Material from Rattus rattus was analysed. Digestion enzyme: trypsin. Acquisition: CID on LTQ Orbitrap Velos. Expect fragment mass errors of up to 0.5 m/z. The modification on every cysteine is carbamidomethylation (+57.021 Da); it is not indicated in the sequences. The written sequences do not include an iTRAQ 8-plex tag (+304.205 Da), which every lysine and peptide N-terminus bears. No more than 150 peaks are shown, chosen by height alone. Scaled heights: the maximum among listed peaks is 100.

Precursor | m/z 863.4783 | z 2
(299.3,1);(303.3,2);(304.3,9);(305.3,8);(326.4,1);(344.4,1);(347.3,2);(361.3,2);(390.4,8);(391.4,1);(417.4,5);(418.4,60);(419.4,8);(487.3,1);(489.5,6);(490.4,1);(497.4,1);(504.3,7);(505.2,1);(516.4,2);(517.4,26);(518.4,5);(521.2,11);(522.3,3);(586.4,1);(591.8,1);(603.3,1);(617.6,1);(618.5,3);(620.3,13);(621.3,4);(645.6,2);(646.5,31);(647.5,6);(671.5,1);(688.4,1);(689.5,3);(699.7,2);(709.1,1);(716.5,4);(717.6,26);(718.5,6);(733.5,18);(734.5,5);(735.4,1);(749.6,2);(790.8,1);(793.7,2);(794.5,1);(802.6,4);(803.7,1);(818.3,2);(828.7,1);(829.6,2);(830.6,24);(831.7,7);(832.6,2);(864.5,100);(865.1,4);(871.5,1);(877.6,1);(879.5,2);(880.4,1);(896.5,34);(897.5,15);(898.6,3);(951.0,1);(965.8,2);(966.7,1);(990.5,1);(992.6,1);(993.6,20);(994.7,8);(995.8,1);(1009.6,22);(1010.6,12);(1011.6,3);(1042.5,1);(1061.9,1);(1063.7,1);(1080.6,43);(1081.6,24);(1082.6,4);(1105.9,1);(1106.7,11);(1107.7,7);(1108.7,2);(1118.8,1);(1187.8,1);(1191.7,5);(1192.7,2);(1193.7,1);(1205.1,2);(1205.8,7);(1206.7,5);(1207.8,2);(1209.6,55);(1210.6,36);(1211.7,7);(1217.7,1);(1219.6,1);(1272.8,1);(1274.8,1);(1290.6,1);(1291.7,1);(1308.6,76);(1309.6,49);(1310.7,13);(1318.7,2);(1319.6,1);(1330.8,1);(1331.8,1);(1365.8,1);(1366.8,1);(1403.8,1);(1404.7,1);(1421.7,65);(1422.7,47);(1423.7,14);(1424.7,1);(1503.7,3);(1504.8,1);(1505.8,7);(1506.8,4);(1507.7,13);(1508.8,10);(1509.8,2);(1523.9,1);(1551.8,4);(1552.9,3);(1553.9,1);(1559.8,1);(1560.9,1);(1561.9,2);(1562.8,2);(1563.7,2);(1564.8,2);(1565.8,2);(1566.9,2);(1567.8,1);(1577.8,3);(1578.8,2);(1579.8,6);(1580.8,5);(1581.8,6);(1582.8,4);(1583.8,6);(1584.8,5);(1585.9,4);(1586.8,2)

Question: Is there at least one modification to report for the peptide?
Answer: No modification to report.

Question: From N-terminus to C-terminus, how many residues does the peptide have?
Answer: Length: 12 residues.

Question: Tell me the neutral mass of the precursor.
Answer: With 1.00728 as the proton mass, (m/z − 1.00728) × 2 = 1724.942 Da.

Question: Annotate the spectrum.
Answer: 304.3 y2 | 361.3 y3 | 521.2 y4 | 620.3 y5 | 733.5 y6 | 896.5 y7 | 1009.6 y8 | 1080.6 y9 | 1209.6 y10 | 1308.6 y11 | 418.4 b1 | 517.4 b2 | 646.5 b3 | 717.6 b4 | 830.6 b5 | 993.6 b6 | 1106.7 b7 | 1205.8 b8 | 1551.8 b11 | 504.3 y4-NH3 | 716.5 y6-NH3 | 1191.7 y10-H2O | 390.4 a1 | 489.5 a2 | 618.5 a3 | 689.5 a4 | 802.6 a5 | 419.4 b1 isotope | 505.2 y4-NH3 isotope | 518.4 b2 isotope | 522.3 y4 isotope | 621.3 y5 isotope | 647.5 b3 isotope | 718.5 b4 isotope | 734.5 y6 isotope | 831.7 b5 isotope | 897.5 y7 isotope | 994.7 b6 isotope | 1010.6 y8 isotope | 1081.6 y9 isotope | 1107.7 b7 isotope | 1206.7 b8 isotope | 1210.6 y10 isotope | 1309.6 y11 isotope | 1552.9 b11 isotope

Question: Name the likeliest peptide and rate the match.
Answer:
1) LVEALYLVCGER	0.99